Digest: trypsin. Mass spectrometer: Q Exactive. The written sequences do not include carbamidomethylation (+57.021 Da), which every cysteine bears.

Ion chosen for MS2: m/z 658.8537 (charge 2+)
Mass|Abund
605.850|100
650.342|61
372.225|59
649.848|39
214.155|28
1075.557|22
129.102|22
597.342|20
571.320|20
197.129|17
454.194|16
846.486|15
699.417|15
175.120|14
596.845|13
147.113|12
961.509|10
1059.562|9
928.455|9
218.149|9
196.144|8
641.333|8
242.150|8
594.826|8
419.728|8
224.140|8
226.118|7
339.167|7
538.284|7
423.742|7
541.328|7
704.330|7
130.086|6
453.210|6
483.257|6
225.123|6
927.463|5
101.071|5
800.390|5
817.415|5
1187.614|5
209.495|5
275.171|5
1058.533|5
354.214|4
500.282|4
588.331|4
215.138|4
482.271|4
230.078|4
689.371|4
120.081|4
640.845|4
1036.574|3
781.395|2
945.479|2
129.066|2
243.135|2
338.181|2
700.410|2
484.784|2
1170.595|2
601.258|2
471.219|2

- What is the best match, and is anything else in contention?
  QLNDFKAQPGAK (99%)

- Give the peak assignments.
  650.342 is parent-NH3++, 372.225 is y4+, 649.848 is parent-H2O++, 214.155 is a2+, 1075.557 is y10+, 129.102 is y1-H2O+, 571.320 is y6+, 454.194 is b4-NH3+, 846.486 is y8+, 699.417 is y7+, 147.113 is y1+, 961.509 is y9+, 928.455 is b8-NH3+, 218.149 is y2+, 242.150 is b2+, 594.826 is y11++, 224.140 is b2-H2O+, 226.118 is internal QP, 339.167 is b3-NH3+, 538.284 is y10++, 423.742 is y8++, 130.086 is y1-NH3+, 453.210 is b4-H2O+, 483.257 is y5-NH3+, 225.123 is b2-NH3+, 927.463 is b8-H2O+, 101.071 is a1+, 800.390 is b7-NH3+, 817.415 is b7+, 275.171 is y3+, 1058.533 is y10-NH3+, 354.214 is y4-H2O+, 500.282 is y5+, 230.078 is internal ND, 120.081 is immonium F, 945.479 is b8+, 129.066 is internal GA, 338.181 is b3-H2O+, 1170.595 is b11+, 601.258 is b5-NH3+, 471.219 is b4+